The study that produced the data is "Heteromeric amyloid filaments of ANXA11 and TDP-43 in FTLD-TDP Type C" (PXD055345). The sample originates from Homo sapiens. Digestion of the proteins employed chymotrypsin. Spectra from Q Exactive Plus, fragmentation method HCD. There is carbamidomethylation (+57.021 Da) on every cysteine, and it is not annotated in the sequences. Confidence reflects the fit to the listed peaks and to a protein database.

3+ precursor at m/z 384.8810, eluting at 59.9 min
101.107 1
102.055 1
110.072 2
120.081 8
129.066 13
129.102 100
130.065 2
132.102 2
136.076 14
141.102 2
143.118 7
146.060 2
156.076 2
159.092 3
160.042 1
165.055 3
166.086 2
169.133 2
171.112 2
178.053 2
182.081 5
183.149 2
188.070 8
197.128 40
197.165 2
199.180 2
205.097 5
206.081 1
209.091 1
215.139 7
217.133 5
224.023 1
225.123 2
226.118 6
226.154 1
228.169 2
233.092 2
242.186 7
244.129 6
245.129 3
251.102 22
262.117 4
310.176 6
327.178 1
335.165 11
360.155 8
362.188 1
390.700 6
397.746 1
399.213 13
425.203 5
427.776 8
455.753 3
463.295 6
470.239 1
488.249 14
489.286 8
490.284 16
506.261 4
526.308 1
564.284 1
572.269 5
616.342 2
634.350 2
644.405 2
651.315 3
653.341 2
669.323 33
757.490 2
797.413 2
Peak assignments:
m/z 101.107: K immonium
m/z 102.055: a1+
m/z 120.081: F immonium
m/z 136.076: Y immonium
m/z 182.081: y1+
m/z 215.139: a2+
m/z 225.123: b2-H2O+
m/z 310.176: y2+
m/z 335.165: y5++
m/z 360.155: internal PFD
m/z 390.700: y6-NH3++
m/z 399.213: y6++
m/z 425.203: y3+
m/z 455.753: y7++
m/z 488.249: internal KPFD
m/z 572.269: y4+
m/z 651.315: y5-H2O+
m/z 669.323: y5+
m/z 797.413: y6+
Interpretation: EIIKPFDKY
Confidence: 0.99
PTMs: none | Precursor mass error: -1.3 ppm | Explained intensity: 31% | Observed mass: 1151.621 Da | Residues whose order the peaks leave open: E1-I2